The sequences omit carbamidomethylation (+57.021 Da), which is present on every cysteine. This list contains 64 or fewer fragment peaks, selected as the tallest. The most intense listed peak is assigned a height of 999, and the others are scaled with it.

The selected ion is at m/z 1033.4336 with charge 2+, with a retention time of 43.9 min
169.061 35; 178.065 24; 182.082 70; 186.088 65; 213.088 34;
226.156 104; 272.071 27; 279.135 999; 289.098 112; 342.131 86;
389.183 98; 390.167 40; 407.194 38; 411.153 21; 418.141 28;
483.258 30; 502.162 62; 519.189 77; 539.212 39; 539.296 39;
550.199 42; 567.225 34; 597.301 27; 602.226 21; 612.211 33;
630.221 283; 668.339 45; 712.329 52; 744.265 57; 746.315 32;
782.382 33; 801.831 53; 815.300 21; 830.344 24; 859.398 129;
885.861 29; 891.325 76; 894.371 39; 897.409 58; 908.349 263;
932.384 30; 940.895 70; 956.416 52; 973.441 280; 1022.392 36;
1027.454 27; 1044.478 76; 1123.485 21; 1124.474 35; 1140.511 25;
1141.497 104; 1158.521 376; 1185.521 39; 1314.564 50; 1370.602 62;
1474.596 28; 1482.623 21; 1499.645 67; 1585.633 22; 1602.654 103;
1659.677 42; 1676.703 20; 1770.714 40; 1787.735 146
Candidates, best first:
1) GQPKQENDFNPDECQPY	very high, 99%
Modifications: only the fixed ones | Elemental formula: C87H124N24O33S | Calculated mass: 2064.8483 Da | Precursor error: +2.1 ppm | Matched intensity: 77% | Backbone bonds with an ion: 12 of 16 | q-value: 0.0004 | Protein: Sialidase-1 (NEU1, Q99519) | Organism: Homo sapiens | Order not fixed by the main ion series: G1-Q2, P3-Q5, P11-D12
Fragment assignments:
169.061 35 = b2-NH3; 178.065 24 = ?; 182.082 70 = y1; 186.088 65 = b2; 213.088 34 = internal PD;
226.156 104 = internal PK; 272.071 27 = ?; 279.135 999 = y2; 289.098 112 = internal CQ; 342.131 86 = internal PDE;
389.183 98 = y3-H2O; 390.167 40 = y3-NH3; 407.194 38 = y3; 411.153 21 = ?; 418.141 28 = internal ECQ;
483.258 30 = internal PKQE; 502.162 62 = internal PDEC; 519.189 77 = ?; 539.212 39 = ?; 539.296 39 = b5;
550.199 42 = y4-NH3; 567.225 34 = y4; 597.301 27 = internal PKQEN; 602.226 21 = ?; 612.211 33 = ?;
630.221 283 = internal PDECQ; 668.339 45 = b6; 712.329 52 = internal PKQEND; 744.265 57 = ?; 746.315 32 = ?;
782.382 33 = b7; 801.831 53 = ?; 815.300 21 = ?; 830.344 24 = b14++; 859.398 129 = ?;
885.861 29 = b15-NH3++; 891.325 76 = y7-NH3; 894.371 39 = b15++; 897.409 58 = b8; 908.349 263 = y7;
932.384 30 = y15-NH3++; 940.895 70 = y15++; 956.416 52 = ?; 973.441 280 = ?; 1022.392 36 = y8;
1027.454 27 = b9-NH3; 1044.478 76 = b9; 1123.485 21 = ?; 1124.474 35 = ?; 1140.511 25 = b10-H2O;
1141.497 104 = b10-NH3; 1158.521 376 = b10; 1185.521 39 = ?; 1314.564 50 = ?; 1370.602 62 = b12;
1474.596 28 = ?; 1482.623 21 = b13-NH3; 1499.645 67 = b13; 1585.633 22 = ?; 1602.654 103 = ?;
1659.677 42 = b14; 1676.703 20 = ?; 1770.714 40 = b15-NH3; 1787.735 146 = b15

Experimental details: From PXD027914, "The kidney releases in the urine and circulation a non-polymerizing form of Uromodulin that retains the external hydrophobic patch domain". The sample originates from Homo sapiens. Experimental condition: method: Orbitrap Fusion Lumos, chymotrypsin digest, EThcD. The proteins were cleaved with chymotrypsin. Tandem mass spectra were obtained by HCD.